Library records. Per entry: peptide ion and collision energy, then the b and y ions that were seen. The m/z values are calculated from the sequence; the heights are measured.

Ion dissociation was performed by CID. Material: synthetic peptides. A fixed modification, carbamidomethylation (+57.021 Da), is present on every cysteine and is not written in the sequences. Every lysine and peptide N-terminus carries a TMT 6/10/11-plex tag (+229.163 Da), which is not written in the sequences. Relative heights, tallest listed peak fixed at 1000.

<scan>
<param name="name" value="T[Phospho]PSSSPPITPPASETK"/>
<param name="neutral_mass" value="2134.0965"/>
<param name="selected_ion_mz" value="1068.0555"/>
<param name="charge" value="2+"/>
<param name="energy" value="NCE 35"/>
<masses>376.28 411.18 477.32 508.24 530.30 586.84 595.27 606.37 635.37 682.30 683.89 693.40 727.41 764.44 769.33 770.92 861.49 862.97 866.39 958.54 963.44 1059.59 1076.52 1172.67 1177.57 1269.73 1366.78 1442.71 1453.81 1540.84 1658.79 1724.93 1759.84</masses>
<heights>50 240 50 20 10 10 30 20 60 10 50 50 20 30 60 20 140 70 30 1000 20 110 30 30 50 80 830 20 120 90 20 400 10</heights>
<label>"y1" "b1" "y2" "b2" "y8 2+" "y9 2+" "b3" "y3" "y10 2+" "b4" "y11 2+" "y4" "y12 2+" "y5" "b5" "y13 2+" "y6" "y15 2+" "b6" "y7" "b7" "y8" "b8" "y9" "b9" "y10" "y11" "b12" "y12" "y13" "b14" "y15" "b15"</label>
</scan>

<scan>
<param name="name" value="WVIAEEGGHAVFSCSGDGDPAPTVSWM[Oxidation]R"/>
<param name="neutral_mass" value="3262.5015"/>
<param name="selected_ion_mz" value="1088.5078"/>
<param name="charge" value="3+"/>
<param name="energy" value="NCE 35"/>
<masses>398.19 416.25 446.72 482.24 508.23 515.32 530.77 588.28 595.27 604.82 616.79 628.40 640.34 674.30 689.87 694.33 699.44 702.81 746.33 763.40 795.38 806.92 826.35 828.48 869.86 886.93 892.43 930.45 943.40 957.52 958.96 963.47 992.93 1014.55 1016.48 1028.45 1044.99 1060.52 1071.57 1096.98 1102.50 1125.49 1151.03 1154.00 1175.55 1186.54 1208.63 1218.52 1232.57 1235.07 1279.66 1283.04 1285.59 1318.56 1335.13 1347.60 1375.10 1378.73 1404.62 1424.64 1471.68 1491.65 1525.80 1545.20 1612.83 1651.68 1738.72 1885.78 1984.85</masses>
<heights>15 59 29 15 29 74 88 44 103 250 15 118 323 44 206 44 103 74 74 191 88 44 59 235 103 74 250 103 59 191 103 74 88 147 456 162 456 1000 294 59 544 29 88 59 88 265 132 74 177 88 118 59 44 29 88 44 88 191 88 44 29 44 59 74 15 29 44 44 15</heights>
<label>"y6 2+" "b1" "y7 2+" "y8 2+" "y3" "b2" "y9 2+" "y10 2+" "y4" "b9 2+" "y11 2+" "b3" "b10 2+" "y12 2+" "b11 2+" "y5" "b4" "y13 2+" "y14 2+" "b12 2+" "y6" "b13 2+" "y15 2+" "b5" "y16 2+" "b14 2+" "y7" "b15 2+" "y17 2+" "b6" "b16 2+" "y8" "y18 2+" "b7" "b17 2+" "y19 2+" "b18 2+" "y9" "b8" "y20 2+" "b19 2+" "y21 2+" "b20 2+" "y22 2+" "y10" "b21 2+" "b9" "y23 2+" "y11" "b22 2+" "b10" "y24 2+" "b23 2+" "y25 2+" "b24 2+" "y12" "y26 2+" "b11" "y13" "y27 2+" "b26 2+" "y14" "b12" "b27 2+" "b13" "y15" "y16" "y17" "y18"</label>
</scan>

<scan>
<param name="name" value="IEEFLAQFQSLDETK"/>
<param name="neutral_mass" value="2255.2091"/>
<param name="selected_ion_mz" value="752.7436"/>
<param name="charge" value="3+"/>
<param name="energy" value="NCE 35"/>
<masses>343.25 376.28 417.74 461.26 472.30 477.32 525.29 598.82 601.34 606.37 662.85 698.37 721.39 828.45 834.48 861.49 892.97 921.51 932.53 957.49 1049.57 1060.59 1196.64 1207.66 1335.71 1422.75 1535.83</masses>
<heights>56 1000 14 42 42 704 113 141 169 380 99 169 958 28 240 437 28 394 493 28 85 676 28 183 113 28 14</heights>
<label>"b1" "y1" "y5 2+" "y6 2+" "b2" "y2" "y7 2+" "y8 2+" "b3" "y3" "y9 2+" "y10 2+" "y4" "y12 2+" "y5" "b5" "y13 2+" "y6" "b6" "y14 2+" "y7" "b7" "y8" "b8" "b9" "b10" "b11"</label>
</scan>

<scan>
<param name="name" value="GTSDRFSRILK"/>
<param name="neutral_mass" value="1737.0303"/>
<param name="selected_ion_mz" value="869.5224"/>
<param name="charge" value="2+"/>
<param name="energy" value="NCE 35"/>
<masses>376.28 475.27 489.36 568.80 574.88 590.30 602.44 625.35 632.39 675.91 681.89 726.43 746.40 758.54 845.58 893.47 980.50 992.65 1136.60 1148.75 1362.77</masses>
<heights>200 40 120 60 700 1000 160 60 20 40 220 20 140 60 320 20 20 180 80 840 80</heights>
<label>"y1" "b3" "y2" "b8 2+" "y7 2+" "b4" "y3" "b9 2+" "y8 2+" "y9 2+" "b10 2+" "y10 2+" "b5" "y4" "y5" "b6" "b7" "y6" "b8" "y7" "b10"</label>
</scan>